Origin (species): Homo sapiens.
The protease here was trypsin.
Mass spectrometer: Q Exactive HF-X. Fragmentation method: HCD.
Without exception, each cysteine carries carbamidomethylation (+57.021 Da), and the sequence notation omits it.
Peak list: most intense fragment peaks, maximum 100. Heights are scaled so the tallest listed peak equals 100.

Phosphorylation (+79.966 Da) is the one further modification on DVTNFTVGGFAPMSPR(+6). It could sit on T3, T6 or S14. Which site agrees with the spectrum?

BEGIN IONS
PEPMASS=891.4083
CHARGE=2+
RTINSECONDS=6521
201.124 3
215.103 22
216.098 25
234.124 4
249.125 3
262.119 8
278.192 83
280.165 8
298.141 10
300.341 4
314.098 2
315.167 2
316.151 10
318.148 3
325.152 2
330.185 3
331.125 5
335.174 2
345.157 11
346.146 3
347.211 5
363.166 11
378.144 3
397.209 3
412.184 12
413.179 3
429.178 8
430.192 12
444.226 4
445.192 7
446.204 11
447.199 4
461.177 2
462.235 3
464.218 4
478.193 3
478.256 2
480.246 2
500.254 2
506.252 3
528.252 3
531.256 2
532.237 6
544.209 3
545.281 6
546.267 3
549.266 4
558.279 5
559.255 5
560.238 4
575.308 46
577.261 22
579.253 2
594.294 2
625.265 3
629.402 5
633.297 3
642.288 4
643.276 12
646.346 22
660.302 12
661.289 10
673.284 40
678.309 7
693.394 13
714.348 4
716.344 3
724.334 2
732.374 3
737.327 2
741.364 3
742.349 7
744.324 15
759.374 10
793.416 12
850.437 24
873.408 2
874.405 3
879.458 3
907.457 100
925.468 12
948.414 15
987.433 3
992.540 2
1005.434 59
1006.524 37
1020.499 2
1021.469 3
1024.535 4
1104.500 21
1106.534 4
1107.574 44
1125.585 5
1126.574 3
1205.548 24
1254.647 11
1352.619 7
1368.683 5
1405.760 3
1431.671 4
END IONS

The modification is placed on S14, which gives DVTNFTVGGFAPMS(ph)PR(+6). For y5+ at 673.284, y9+ at 1005.434 and y10+ at 1104.500, S14 gives a match and placement on T6 gives none. Evidence: y5+ at 673.284, y9+ at 1005.434 and y11+ at 1205.548. Fits S14. Does not fit T3.

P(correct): 99%
Peak labels: y9-H3PO4+ = 907.457, y2+ = 278.192, y9+ = 1005.434, y5-H3PO4+ = 575.308, y11-H3PO4+ = 1107.574, y5+ = 673.284, y10-H3PO4+ = 1006.524, internal TN = 216.098, y8-H3PO4+ = 850.437, y11+ = 1205.548, b2+ = 215.103, b5+ = 577.261, y6-H3PO4+ = 646.346, y10+ = 1104.500, y6+ = 744.324, y8+ = 948.414, b6-H2O+ = 660.302, b4-H2O+ = 412.184, b4+ = 430.192, y7-H3PO4+ = 793.416, y12-H3PO4+ = 1254.647, internal TNF-H2O = 345.157, internal TNF = 363.166, b3-H2O+ = 298.141, b6-NH3+ = 661.289, b3+ = 316.151, b7-H2O+ = 759.374, internal NF = 262.119, y12+ = 1352.619, y3+ = 445.192, b6+ = 678.309, y3-H3PO4+ = 347.211, y13-H3PO4+ = 1368.683, b5-H2O+ = 559.255, b5-NH3+ = 560.238, internal NF-CO = 234.124, a5+ = 549.266, internal TNFT = 464.218, y9-H2O+ = 987.433, internal VT = 201.124, internal VTNF = 462.235, internal FT = 249.125, b10-NH3+ = 1021.469, b9-NH3+ = 874.405, y4-H3PO4+ = 478.256, internal VTN = 315.167, b9-H2O+ = 873.408